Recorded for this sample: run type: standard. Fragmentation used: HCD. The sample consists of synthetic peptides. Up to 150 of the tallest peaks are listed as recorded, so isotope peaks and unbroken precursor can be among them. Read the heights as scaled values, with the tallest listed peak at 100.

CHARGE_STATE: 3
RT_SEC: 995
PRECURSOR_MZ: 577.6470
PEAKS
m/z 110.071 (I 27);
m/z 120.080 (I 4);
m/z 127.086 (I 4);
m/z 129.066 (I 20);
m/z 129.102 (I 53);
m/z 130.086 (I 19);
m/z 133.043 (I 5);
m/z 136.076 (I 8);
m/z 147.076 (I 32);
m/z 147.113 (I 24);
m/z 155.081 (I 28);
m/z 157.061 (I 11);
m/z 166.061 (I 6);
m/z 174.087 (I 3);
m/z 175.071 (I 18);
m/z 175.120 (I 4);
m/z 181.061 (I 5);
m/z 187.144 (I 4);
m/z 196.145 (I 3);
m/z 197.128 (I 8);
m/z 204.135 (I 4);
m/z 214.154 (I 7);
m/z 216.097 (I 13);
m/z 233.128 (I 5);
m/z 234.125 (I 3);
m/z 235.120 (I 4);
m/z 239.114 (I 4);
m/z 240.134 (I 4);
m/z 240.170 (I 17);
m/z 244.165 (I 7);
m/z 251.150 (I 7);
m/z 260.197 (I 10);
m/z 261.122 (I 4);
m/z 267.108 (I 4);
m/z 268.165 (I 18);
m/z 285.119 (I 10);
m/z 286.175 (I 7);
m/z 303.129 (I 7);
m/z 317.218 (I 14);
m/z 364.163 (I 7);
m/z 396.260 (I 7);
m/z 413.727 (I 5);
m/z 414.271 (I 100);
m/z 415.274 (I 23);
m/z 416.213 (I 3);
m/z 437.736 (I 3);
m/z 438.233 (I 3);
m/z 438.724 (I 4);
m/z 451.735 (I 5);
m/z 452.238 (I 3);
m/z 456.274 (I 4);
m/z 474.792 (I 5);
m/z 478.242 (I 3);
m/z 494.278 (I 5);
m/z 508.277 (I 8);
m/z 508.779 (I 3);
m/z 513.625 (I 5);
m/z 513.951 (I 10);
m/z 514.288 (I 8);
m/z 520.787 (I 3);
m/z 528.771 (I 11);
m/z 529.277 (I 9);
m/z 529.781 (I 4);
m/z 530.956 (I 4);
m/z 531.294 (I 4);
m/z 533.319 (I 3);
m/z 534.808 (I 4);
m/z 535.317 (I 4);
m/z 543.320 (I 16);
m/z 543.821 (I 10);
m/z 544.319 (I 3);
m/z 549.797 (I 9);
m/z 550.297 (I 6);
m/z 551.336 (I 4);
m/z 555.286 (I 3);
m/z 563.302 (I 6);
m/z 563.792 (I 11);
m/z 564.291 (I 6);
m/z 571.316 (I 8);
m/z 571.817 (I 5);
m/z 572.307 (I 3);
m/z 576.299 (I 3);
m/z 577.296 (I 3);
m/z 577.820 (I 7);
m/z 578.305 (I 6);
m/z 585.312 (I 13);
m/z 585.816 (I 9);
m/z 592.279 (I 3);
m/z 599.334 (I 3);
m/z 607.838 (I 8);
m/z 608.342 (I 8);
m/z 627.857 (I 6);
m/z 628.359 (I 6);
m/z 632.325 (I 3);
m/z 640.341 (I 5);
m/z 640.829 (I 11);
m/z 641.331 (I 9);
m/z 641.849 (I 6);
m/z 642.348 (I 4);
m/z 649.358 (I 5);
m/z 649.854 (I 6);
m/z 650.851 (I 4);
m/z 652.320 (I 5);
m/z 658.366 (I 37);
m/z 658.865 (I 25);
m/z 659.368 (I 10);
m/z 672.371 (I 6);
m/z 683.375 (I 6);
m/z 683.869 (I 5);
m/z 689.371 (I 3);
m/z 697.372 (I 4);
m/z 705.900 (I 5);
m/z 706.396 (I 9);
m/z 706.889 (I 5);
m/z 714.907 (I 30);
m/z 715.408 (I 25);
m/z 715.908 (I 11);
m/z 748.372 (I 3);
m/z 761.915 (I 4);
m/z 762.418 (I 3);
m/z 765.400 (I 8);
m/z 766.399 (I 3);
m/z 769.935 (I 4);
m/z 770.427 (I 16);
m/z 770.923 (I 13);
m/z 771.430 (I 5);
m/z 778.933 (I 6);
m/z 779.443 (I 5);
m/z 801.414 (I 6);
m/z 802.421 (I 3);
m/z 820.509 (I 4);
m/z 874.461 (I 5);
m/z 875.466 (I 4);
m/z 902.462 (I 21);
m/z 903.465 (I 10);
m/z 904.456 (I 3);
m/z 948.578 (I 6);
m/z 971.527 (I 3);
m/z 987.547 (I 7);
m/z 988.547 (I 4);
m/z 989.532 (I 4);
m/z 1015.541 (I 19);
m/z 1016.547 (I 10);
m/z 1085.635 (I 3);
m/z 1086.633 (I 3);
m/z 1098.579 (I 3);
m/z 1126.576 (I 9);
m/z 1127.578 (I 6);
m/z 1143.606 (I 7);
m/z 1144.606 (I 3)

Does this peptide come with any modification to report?
No, nothing to report.

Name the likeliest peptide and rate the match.
SSQLTEHQRIHPGIK (confidence 99%)

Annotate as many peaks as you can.
imm H 110.071; PG-CO internal 127.086; y1-H2O 129.102; y1-NH3 130.086; a2 147.076; y1 147.113; PG internal 155.081; b2-H2O 157.061; b2 175.071; SQ internal 216.097; HP internal 235.120; EH-CO internal 239.114; IH internal 251.150; y2 260.197; EH internal 267.108; PGI internal 268.165; b3-H2O 285.119; b3 303.129; y3 317.218; y4-H2O 396.260; y4 414.271; y4 M+1 415.274; b4 416.213; y8++ 474.792; y9-NH3++ 534.808; y9++ 543.320; y9++ M+1 543.821; y9++ M+2 544.319; y5 551.336; y10-NH3++ 599.334; y10++ 607.838; y10++ M+1 608.342; y11-H2O++ 649.358; y11-NH3++ 649.854; y11++ 658.366; y11++ M+1 658.865; y11++ M+2 659.368; y12-H2O++ 705.900; y12-NH3++ 706.396; y12++ 714.907; y12++ M+1 715.408; y12++ M+2 715.908; y13-H2O++ 769.935; y13-NH3++ 770.427; y13-NH3++ M+1 770.923; y13-NH3++ M+2 771.430; y13++ 778.933; y7 820.509; y8 948.578; y9 1085.635; y9 M+1 1086.633

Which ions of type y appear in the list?
y1, y2, y3, y4, y5, y7, y8, y9, y10, y11, y12 and y13.

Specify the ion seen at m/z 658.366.
The ion y11++ gives the peak at m/z 658.366; it corresponds to the last 11 residues (TEHQRIHPGIK), charge 2+.